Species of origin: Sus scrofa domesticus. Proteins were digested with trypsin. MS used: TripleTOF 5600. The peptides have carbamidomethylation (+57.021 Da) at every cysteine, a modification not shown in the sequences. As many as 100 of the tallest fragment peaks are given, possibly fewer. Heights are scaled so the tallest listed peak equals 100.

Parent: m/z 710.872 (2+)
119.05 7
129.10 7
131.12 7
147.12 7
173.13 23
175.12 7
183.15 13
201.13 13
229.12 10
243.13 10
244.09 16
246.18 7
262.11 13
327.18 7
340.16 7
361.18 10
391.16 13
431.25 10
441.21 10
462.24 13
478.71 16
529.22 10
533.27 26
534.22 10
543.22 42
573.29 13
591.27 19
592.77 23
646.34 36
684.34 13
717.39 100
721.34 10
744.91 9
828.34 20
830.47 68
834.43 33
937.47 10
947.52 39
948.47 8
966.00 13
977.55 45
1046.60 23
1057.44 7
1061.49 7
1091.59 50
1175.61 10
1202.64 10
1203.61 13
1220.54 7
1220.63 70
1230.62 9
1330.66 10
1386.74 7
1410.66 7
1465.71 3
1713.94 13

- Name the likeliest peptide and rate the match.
  - TVENFIALATGER	high

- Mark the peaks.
  173.13: a(2); 175.12: y(1); 201.13: b(2); 229.12: int(VE); 244.09: int(EN); 361.18: y(3); 391.16: int(ENF); 533.27: y(5); 591.27: b(5); 646.34: y(6); 717.39: y(7); 830.47: y(8); 977.55: y(9); 1091.59: y(10); 1202.64: y(11)-H2O; 1203.61: y(11)-NH3; 1220.63: y(11)

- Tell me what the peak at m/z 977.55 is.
  m/z 977.55 corresponds to y(9), i.e. the last 9 residues (FIALATGER), charge 1+.

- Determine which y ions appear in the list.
  y1, y3, y5, y6, y7, y8, y9, y10 and y11.

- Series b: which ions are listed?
  b2 and b5.